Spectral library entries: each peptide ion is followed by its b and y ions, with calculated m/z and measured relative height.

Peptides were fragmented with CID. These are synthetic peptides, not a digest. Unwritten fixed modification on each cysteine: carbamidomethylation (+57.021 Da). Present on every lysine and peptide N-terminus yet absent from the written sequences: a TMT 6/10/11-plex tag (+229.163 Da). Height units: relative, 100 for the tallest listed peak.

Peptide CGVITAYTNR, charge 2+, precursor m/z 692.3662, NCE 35
289.162 [3] "y2"
312.659 [1] "y5²⁺"
363.182 [3] "y6²⁺"
390.201 [35] "b1"
447.222 [28] "b2"
497.769 [1] "y9²⁺"
546.291 [69] "b3"
553.273 [12] "y4"
624.310 [17] "y5"
659.375 [90] "b4"
725.358 [36] "y6"
760.422 [36] "b5"
831.460 [56] "b6"
838.442 [62] "y7"
937.510 [12] "y8"
994.532 [100] "y9"
1095.571 [16] "b8"
1209.614 [23] "b9"

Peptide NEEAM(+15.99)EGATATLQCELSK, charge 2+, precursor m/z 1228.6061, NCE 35
344.213 [3] "b1"
376.276 [14] "y1"
463.308 [30] "y2"
473.256 [27] "b2"
576.392 [30] "y3"
602.298 [51] "b3"
673.335 [46] "b4"
690.374 [3] "y10²⁺"
705.434 [11] "y4"
820.371 [16] "b5"
865.465 [57] "y5"
892.442 [3] "y14²⁺"
949.413 [41] "b6"
993.524 [59] "y6"
1006.435 [19] "b7"
1077.472 [41] "b8"
1106.608 [49] "y7"
1178.520 [57] "b9"
1207.655 [76] "y8"
1249.557 [14] "b10"
1278.693 [62] "y9"
1350.604 [16] "b11"
1379.740 [73] "y10"
1450.777 [22] "y11"
1463.689 [14] "b12"
1507.799 [100] "y12"
1591.747 [19] "b13"
1636.841 [35] "y13"
1783.877 [11] "y14"
1854.914 [16] "y15"
1880.820 [14] "b15"
1983.956 [5] "y16"
1993.904 [14] "b16"

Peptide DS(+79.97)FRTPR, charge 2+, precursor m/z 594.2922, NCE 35
175.119 [2] "y1"
272.172 [14] "y2"
345.197 [100] "b1"
373.219 [28] "y3"
422.197 [1] "y6²⁺"
458.710 [5] "b5²⁺"
507.236 [2] "b6²⁺"
512.195 [3] "b2"
529.320 [6] "y4"
659.264 [1] "b3"
676.389 [8] "y5"
815.365 [4] "b4"
843.387 [77] "y6"
916.413 [4] "b5"
1013.465 [1] "b6"

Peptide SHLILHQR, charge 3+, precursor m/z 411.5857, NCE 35
175.119 [12] "y1"
220.622 [19] "y3²⁺"
227.634 [9] "b2²⁺"
277.164 [21] "y4²⁺"
284.176 [55] "b3²⁺"
303.178 [17] "y2"
317.202 [4] "b1"
333.706 [20] "y5²⁺"
340.718 [73] "b4²⁺"
390.248 [74] "y6²⁺"
397.260 [45] "b5²⁺"
440.236 [62] "y3"
454.261 [65] "b2"
458.777 [5] "y7²⁺"
465.790 [15] "b6²⁺"
529.819 [20] "b7²⁺"
553.320 [100] "y4"
567.345 [61] "b3"
666.405 [36] "y5"
680.429 [12] "b4"
779.489 [1] "y6"
793.513 [6] "b5"

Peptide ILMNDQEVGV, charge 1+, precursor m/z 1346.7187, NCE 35
456.338 [6] "b2"
587.379 [8] "b3"
701.422 [8] "b4"
816.449 [65] "b5"
944.507 [17] "b6"
1004.472 [2] "y9"
1073.550 [79] "b7"
1172.618 [100] "b8"
1229.640 [25] "b9"

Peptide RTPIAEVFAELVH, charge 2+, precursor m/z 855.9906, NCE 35
255.145 [1] "y2"
368.229 [2] "y3"
386.271 [1] "b1"
449.271 [1] "b6²⁺"
498.806 [2] "b7²⁺"
568.309 [2] "y5"
572.340 [5] "b8²⁺"
607.858 [9] "b9²⁺"
663.359 [2] "y12²⁺"
672.380 [77] "b10²⁺"
697.456 [2] "b4"
715.377 [8] "y6"
728.922 [100] "b11²⁺"
768.493 [2] "b5"
778.456 [72] "b12²⁺"
814.446 [2] "y7"
897.536 [6] "b6"
996.604 [5] "b7"
1014.525 [1] "y9"
1143.672 [4] "b8"
1214.709 [4] "b9"
1224.662 [2] "y11"
1325.710 [1] "y12"
1343.752 [8] "b10"
1456.836 [9] "b11"
1555.905 [31] "b12"

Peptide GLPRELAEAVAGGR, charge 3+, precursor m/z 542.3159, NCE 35
175.119 [8] "y1"
230.137 [8] "y5²⁺"
232.140 [2] "y2"
287.192 [10] "b1"
289.162 [11] "y3"
327.218 [28] "b4²⁺"
360.199 [33] "y4"
365.696 [6] "y8²⁺"
391.740 [25] "b5²⁺"
400.276 [46] "b2"
448.282 [11] "b6²⁺"
459.267 [31] "y5"
483.800 [24] "b7²⁺"
486.759 [1] "y10²⁺"
497.328 [2] "b3"
530.305 [81] "y6"
548.322 [40] "b8²⁺"
564.810 [2] "y11²⁺"
583.840 [53] "b9²⁺"
613.336 [11] "y12²⁺"
633.374 [100] "b10²⁺"
653.430 [2] "b4"
659.347 [45] "y7"
668.893 [73] "b11²⁺"
669.878 [22] "y13²⁺"
697.404 [48] "b12²⁺"
725.914 [71] "b13²⁺"
730.384 [40] "y8"
843.468 [21] "y9"
895.556 [1] "b6"
972.511 [19] "y10"
1095.636 [2] "b8"
1166.673 [6] "b9"

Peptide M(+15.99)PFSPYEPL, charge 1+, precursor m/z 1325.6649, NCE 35
377.206 [2] "b1"
618.313 [5] "y5"
621.327 [7] "b3"
705.345 [2] "y6"
708.359 [25] "b4"
949.467 [31] "y8"
968.475 [9] "b6"
1097.517 [100] "b7"
1194.570 [5] "b8"

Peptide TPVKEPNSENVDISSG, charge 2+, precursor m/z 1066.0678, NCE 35
331.218 [2] "b1"
527.339 [1] "b3"
656.387 [2] "b8²⁺"
720.909 [4] "b9²⁺"
777.930 [12] "b10²⁺"
827.464 [9] "b11²⁺"
884.978 [100] "b12²⁺"
900.962 [1] "y15²⁺"
941.520 [28] "b13²⁺"
985.036 [7] "b14²⁺"
1013.640 [13] "b5"
1028.552 [3] "b15²⁺"
1118.496 [3] "y11"
1224.735 [3] "b7"
1440.810 [2] "b9"
1604.797 [1] "y13"
1800.918 [4] "y15"

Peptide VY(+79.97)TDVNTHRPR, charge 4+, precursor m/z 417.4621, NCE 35
175.119 [16] "y1"
214.640 [3] "y3²⁺"
222.798 [1] "y5³⁺"
260.812 [3] "y6³⁺"
272.172 [4] "y2"
283.169 [5] "y4²⁺"
293.835 [50] "y7³⁺"
329.239 [40] "b1"
332.177 [9] "y8³⁺"
333.693 [22] "y5²⁺"
365.860 [15] "y9³⁺"
390.715 [100] "y6²⁺"
428.273 [1] "y3"
440.249 [60] "y7²⁺"
446.870 [12] "y10³⁺"
465.892 [2] "b9³⁺"
497.762 [55] "y8²⁺"
548.286 [26] "y9²⁺"
565.332 [1] "y4"
572.268 [26] "b2"
673.316 [4] "b3"
788.343 [20] "b4"

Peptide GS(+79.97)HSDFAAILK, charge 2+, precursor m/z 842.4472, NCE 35
376.276 [3] "y1"
489.360 [2] "y2"
602.444 [1] "y3"
654.813 [1] "b10²⁺"
673.481 [1] "y4"
744.518 [3] "y5"
793.308 [100] "b5"
891.586 [4] "y6"
1093.646 [1] "y8"
1230.704 [2] "y9"

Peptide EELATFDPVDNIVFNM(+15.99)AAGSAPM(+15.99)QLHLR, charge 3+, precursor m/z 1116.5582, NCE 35
359.213 [7] "b1"
425.262 [9] "y3"
455.750 [5] "y7²⁺"
488.255 [7] "b2"
538.346 [7] "y4"
601.339 [12] "b3"
634.332 [5] "y12²⁺"
666.405 [5] "y5"
672.377 [14] "b4"
707.850 [5] "y13²⁺"
764.872 [5] "y14²⁺"
773.424 [12] "b5"
813.440 [5] "y6"
838.406 [2] "y15²⁺"
887.940 [16] "y16²⁺"
910.493 [44] "y7"
920.493 [19] "b6"
944.482 [5] "y17²⁺"
981.530 [21] "y8"
1001.503 [19] "y18²⁺"
1035.520 [100] "b7"
1059.017 [9] "y19²⁺"
1068.562 [19] "y9"
1125.583 [33] "y10"
1132.572 [7] "b8"
1157.078 [44] "y21²⁺"
1196.620 [21] "y11"
1214.591 [2] "y22²⁺"
1231.641 [14] "b9"
1267.658 [14] "y12"
1288.125 [9] "y23²⁺"
1338.649 [9] "y24²⁺"
1346.668 [26] "b10"
1374.168 [12] "y25²⁺"
1414.693 [5] "y13"
1430.710 [5] "y26²⁺"
1460.711 [9] "b11"
1528.736 [12] "y14"
1530.736 [14] "b26²⁺"
1573.795 [16] "b12"
1587.278 [26] "b27²⁺"
1672.863 [28] "b13"
1675.804 [7] "y15"
1774.873 [5] "y16"
1819.932 [12] "b14"
1933.974 [7] "b15"

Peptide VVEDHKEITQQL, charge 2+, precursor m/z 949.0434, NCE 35
329.239 [8] "b1"
428.307 [4] "b2"
489.267 [2] "y4"
557.350 [8] "b3"
583.850 [8] "b6²⁺"
602.351 [2] "y5"
648.372 [25] "b7²⁺"
670.872 [3] "y9²⁺"
672.377 [57] "b4"
704.914 [30] "b8²⁺"
731.393 [1] "y6"
755.438 [12] "b9²⁺"
784.928 [3] "y11²⁺"
809.435 [5] "b5"
819.467 [39] "b10²⁺"
883.496 [100] "b11²⁺"
1088.651 [7] "y7"
1166.693 [4] "b6"
1225.710 [35] "y8"
1295.736 [4] "b7"
1340.737 [4] "y9"
1408.820 [4] "b8"
1469.780 [3] "y10"
1509.868 [1] "b9"
1568.848 [6] "y11"